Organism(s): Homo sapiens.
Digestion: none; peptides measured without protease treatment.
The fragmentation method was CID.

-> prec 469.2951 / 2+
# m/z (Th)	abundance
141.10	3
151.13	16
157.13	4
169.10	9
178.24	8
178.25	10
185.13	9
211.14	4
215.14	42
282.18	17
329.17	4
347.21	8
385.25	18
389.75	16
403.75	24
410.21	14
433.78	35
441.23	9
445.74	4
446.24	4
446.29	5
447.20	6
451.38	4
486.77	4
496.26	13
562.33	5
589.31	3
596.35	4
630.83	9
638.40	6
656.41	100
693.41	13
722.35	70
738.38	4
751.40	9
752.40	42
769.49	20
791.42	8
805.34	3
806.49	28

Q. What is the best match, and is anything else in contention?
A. APLPRSALL [firm, 99%]

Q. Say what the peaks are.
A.
a2: 141.10
internal-AL-CO: 157.13
b2: 169.10
internal-AL: 185.13
internal-PL: 211.14
b3: 282.18
b7(2+): 347.21
y7(2+): 385.25
b8(2+): 403.75
y8(2+): 433.78
y6-H2O: 638.40
y6: 656.41
b7: 693.41
y7: 769.49
b8: 806.49

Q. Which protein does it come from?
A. tRNA-splicing endonuclease subunit Sen34 (TSEN34, Q9BSV6), residues 176 to 184.